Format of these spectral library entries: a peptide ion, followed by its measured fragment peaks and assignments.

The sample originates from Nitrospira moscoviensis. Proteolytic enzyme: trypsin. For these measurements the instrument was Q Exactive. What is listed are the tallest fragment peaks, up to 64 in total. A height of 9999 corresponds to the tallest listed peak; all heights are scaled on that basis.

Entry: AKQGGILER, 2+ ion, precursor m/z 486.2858
x:70.066, height:377;
x:72.082, height:281;
x:72.482, height:368;
x:72.487, height:476;
x:84.045, height:333, label:imm. E-H2O;
x:84.082, height:1526, label:imm. K-NH3;
x:86.097, height:671, label:imm. L/I;
x:92.906, height:219;
x:98.061, height:441;
x:101.072, height:404, label:imm. Q;
x:102.092, height:1110;
x:110.072, height:2544;
x:112.088, height:306, label:imm. R-NH3;
x:113.072, height:417;
x:123.081, height:608;
x:129.103, height:9999;
x:155.118, height:467;
x:158.092, height:223, label:y1-NH3+;
x:175.119, height:1837, label:y1+;
x:183.113, height:348, label:b2-NH3+;
x:184.097, height:197;
x:184.170, height:388;
x:191.973, height:265;
x:199.097, height:193;
x:200.140, height:1675, label:b2+;
x:205.098, height:222;
x:209.029, height:213;
x:215.140, height:218;
x:222.125, height:313;
x:225.074, height:195;
x:227.025, height:596;
x:228.009, height:207;
x:239.114, height:461;
x:249.100, height:295;
x:255.020, height:826;
x:255.084, height:194;
x:259.999, height:446;
x:261.008, height:444;
x:267.110, height:568;
x:269.137, height:231;
x:271.131, height:857;
x:273.030, height:848;
x:285.130, height:249;
x:287.134, height:195, label:y2-NH3+;
x:310.187, height:327, label:b3-H2O+;
x:311.172, height:468, label:b3-NH3+;
x:328.199, height:514, label:b3+;
x:346.033, height:216;
x:371.067, height:197;
x:377.714, height:375, label:y7-H2O++;
x:383.066, height:264;
x:417.248, height:371, label:y3+;
x:441.157, height:1063;
x:451.271, height:335;
x:459.164, height:225;
x:587.351, height:303, label:y5+;
x:588.346, height:193;
x:632.349, height:198;
x:644.375, height:2534, label:y6+;
x:703.393, height:545;
x:755.407, height:897, label:y7-NH3+;
x:772.433, height:2494, label:y7+;
x:833.415, height:246;
x:836.117, height:197
Probability correct: 99%

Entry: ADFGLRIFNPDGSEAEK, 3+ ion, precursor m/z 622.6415
x:129.066, height:514;
x:129.103, height:9999, label:y1-H2O+;
x:130.065, height:900;
x:130.087, height:3440, label:y1-NH3+;
x:136.076, height:2529;
x:141.066, height:2522;
x:141.102, height:524;
x:142.123, height:499;
x:143.117, height:710;
x:147.113, height:4094, label:y1+;
x:155.081, height:539;
x:159.076, height:1754, label:a2+;
x:159.092, height:909;
x:169.133, height:606;
x:170.092, height:586;
x:173.129, height:1651;
x:183.150, height:1467;
x:187.072, height:1819, label:b2+;
x:187.144, height:5483;
x:199.144, height:507;
x:201.124, height:706;
x:211.144, height:777;
x:213.087, height:1097;
x:215.139, height:1529;
x:221.129, height:593;
x:226.119, height:770;
x:226.155, height:534;
x:233.164, height:558;
x:235.108, height:629;
x:239.095, height:543;
x:240.134, height:1082;
x:243.134, height:790;
x:258.145, height:1285, label:y2-H2O+;
x:276.156, height:638, label:y2+;
x:293.136, height:756;
x:299.062, height:498;
x:347.193, height:1556, label:y3+;
x:416.688, height:1244, label:y8++;
x:467.301, height:536;
x:474.288, height:618;
x:485.310, height:1830;
x:613.414, height:489;
x:620.289, height:2331, label:y6+;
x:660.346, height:1322, label:b6+;
x:670.375, height:609;
x:701.416, height:1188;
x:702.407, height:716;
x:709.394, height:579;
x:713.401, height:617;
x:713.648, height:605;
x:735.312, height:1477, label:y7+;
x:736.325, height:630;
x:766.894, height:908, label:y14++;
x:814.364, height:615, label:y8-H2O+;
x:828.443, height:490;
x:831.443, height:644;
x:832.367, height:1974, label:y8+;
x:833.388, height:799;
x:841.437, height:583;
x:845.464, height:489;
x:848.480, height:1438;
x:892.485, height:635;
x:1006.551, height:593, label:a9+;
x:1034.548, height:1244, label:b9+
Probability correct: 99%

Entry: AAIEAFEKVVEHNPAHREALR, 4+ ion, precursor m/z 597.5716
x:165.076, height:2030;
x:169.098, height:1311;
x:171.113, height:1407;
x:173.092, height:2186;
x:173.129, height:1942;
x:175.119, height:7465, label:y1+;
x:183.150, height:1632;
x:185.128, height:2085;
x:186.123, height:1261;
x:187.108, height:1701;
x:187.145, height:4323;
x:191.118, height:1853;
x:201.087, height:2496;
x:201.106, height:1655;
x:201.124, height:2267;
x:214.119, height:2003;
x:215.141, height:3313;
x:226.119, height:1306;
x:228.135, height:3872;
x:228.170, height:1494, label:a3+;
x:240.135, height:1802;
x:242.150, height:1760;
x:243.134, height:3064;
x:254.150, height:2264;
x:258.145, height:1777;
x:293.999, height:1732;
x:295.154, height:1360;
x:325.162, height:1315;
x:326.171, height:1866;
x:358.201, height:1843;
x:374.215, height:1243;
x:446.271, height:1306;
x:475.273, height:2051, label:y8++;
x:487.301, height:2800;
x:532.296, height:1673, label:y9++;
x:544.803, height:2027;
x:551.256, height:1278;
x:594.332, height:1880;
x:600.824, height:1593, label:y10++;
x:601.321, height:2063, label:y10++ isotope;
x:632.365, height:1362;
x:645.342, height:1379;
x:648.314, height:6235;
x:649.308, height:3462;
x:651.352, height:1288;
x:651.854, height:1406;
x:665.344, height:2337, label:y11++;
x:705.367, height:1932;
x:711.378, height:1299, label:y18+++;
x:714.882, height:5424, label:y12++;
x:715.388, height:9999;
x:719.347, height:4467;
x:723.814, height:1431;
x:732.822, height:1543;
x:733.326, height:1804;
x:764.416, height:5214, label:y13++;
x:787.427, height:1433;
x:808.469, height:3093;
x:828.462, height:2106, label:y14++;
x:847.442, height:3479;
x:892.975, height:2109, label:y15++;
x:932.520, height:1246, label:y8-NH3+;
x:979.500, height:1439;
x:1088.592, height:1605
Probability correct: 99%

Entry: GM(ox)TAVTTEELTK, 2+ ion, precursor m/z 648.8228
x:101.071, height:593;
x:101.108, height:393, label:imm. K;
x:102.056, height:595, label:imm. E;
x:110.072, height:1278;
x:113.072, height:971;
x:117.580, height:399;
x:120.082, height:992;
x:124.040, height:5478;
x:129.103, height:9999, label:y1-H2O+;
x:130.087, height:1510, label:y1-NH3+;
x:136.076, height:429;
x:141.067, height:695, label:b2-CH4SO+;
x:147.113, height:2359, label:y1+;
x:155.081, height:574;
x:155.118, height:472;
x:169.134, height:3083;
x:173.093, height:964;
x:173.129, height:403;
x:183.150, height:677;
x:185.167, height:398;
x:188.038, height:2722;
x:188.054, height:381;
x:197.129, height:1431;
x:200.140, height:1667;
x:205.065, height:4033, label:b2+;
x:224.105, height:480;
x:228.135, height:581;
x:228.170, height:417;
x:231.080, height:442;
x:240.134, height:431;
x:242.114, height:882, label:b3-CH4SO+;
x:248.161, height:1249, label:y2+;
x:254.151, height:436;
x:268.166, height:476;
x:288.101, height:1587, label:b3-H2O+;
x:306.113, height:1395, label:b3+;
x:331.144, height:820;
x:356.193, height:364;
x:359.139, height:1725, label:b4-H2O+;
x:361.246, height:1102, label:y3+;
x:423.245, height:357;
x:453.250, height:392;
x:458.204, height:496, label:b5-H2O+;
x:461.188, height:675, label:int. TTEE;
x:470.359, height:388;
x:473.222, height:421, label:int. TEEL;
x:490.289, height:708, label:y4+;
x:518.281, height:588;
x:552.313, height:367;
x:560.257, height:361;
x:574.277, height:377;
x:720.375, height:671, label:y6+;
x:731.377, height:370;
x:802.428, height:719;
x:821.429, height:3642, label:y7+;
x:836.123, height:452;
x:873.468, height:1760;
x:874.458, height:445;
x:920.494, height:2141, label:y8+;
x:921.484, height:867;
x:991.518, height:895;
x:1005.498, height:417;
x:1069.580, height:956;
x:1092.571, height:705
Probability correct: 99%